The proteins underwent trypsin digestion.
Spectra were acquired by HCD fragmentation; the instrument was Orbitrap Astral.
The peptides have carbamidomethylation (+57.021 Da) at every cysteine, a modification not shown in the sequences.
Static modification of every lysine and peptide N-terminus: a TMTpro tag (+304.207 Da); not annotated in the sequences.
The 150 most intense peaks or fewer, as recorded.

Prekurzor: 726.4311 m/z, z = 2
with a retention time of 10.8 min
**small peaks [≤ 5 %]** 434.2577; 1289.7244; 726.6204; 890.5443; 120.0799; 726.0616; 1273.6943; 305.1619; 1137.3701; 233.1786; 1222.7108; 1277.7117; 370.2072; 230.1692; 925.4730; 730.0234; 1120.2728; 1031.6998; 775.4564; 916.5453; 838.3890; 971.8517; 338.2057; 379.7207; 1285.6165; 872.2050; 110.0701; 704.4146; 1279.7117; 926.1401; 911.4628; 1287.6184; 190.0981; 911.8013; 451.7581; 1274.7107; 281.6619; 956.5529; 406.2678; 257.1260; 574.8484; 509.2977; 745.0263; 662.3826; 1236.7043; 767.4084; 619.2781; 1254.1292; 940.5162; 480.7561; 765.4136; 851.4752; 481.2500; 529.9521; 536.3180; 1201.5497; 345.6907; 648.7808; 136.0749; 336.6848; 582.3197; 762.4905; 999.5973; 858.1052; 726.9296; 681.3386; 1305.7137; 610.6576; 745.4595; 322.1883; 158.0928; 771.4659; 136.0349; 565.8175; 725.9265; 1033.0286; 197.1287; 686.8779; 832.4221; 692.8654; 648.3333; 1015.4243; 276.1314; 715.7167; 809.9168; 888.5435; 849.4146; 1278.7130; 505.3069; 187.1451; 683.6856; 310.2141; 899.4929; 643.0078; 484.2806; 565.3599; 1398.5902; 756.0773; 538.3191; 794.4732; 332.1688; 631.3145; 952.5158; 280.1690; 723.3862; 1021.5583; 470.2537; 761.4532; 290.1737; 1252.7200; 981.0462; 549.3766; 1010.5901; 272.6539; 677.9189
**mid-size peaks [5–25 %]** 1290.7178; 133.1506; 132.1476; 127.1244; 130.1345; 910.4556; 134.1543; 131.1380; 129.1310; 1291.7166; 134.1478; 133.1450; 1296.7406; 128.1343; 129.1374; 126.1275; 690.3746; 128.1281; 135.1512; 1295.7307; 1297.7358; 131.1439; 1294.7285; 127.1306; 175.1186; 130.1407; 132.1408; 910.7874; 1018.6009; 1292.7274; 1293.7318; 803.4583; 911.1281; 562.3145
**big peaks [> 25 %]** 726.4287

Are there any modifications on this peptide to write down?
No, there is none to report.

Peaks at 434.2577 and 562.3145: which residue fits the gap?
For a gap of 128.0568, the match is glutamine (Q), with residue mass 128.0586.

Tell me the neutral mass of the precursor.
The calculation (m/z − 1.00728) × 2 returns 1450.848 Da.

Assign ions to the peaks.
175.1186 is y1 +R, 322.1883 is y2 +F, 536.3180 is y4 +TL, 762.4905 is y6 +IL, 890.5443 is y7 +Q, 1018.6009 is y8 +Q, 434.2577 is b1 +E, 562.3145 is b2 +Q, 690.3746 is b3 +Q, 803.4583 is b4 +I, 916.5453 is b5 +L, 158.0928 is y1-NH3, 305.1619 is y2-NH3, 745.4595 is y6-NH3, 406.2678 is a1, 662.3826 is a3, 888.5435 is a5, 726.4287 is parent(2+), 370.2072 is int. QQI, 120.0799 is Imm-F, 126.1275 is reporter, 127.1244 is reporter, 127.1306 is reporter, 128.1281 is reporter, 128.1343 is reporter, 129.1310 is reporter, 129.1374 is reporter, 130.1345 is reporter, 130.1407 is reporter, 131.1380 is reporter, 131.1439 is reporter, 132.1408 is reporter, 132.1476 is reporter, 133.1450 is reporter, 133.1506 is reporter, 134.1478 is reporter, 134.1543 is reporter, 135.1512 is reporter, 726.9296 is parent(2+)+i

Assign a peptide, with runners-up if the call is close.
EQQILTLFR
Certainty: 99%

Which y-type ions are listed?
y1, y2, y4, y6, y7 and y8.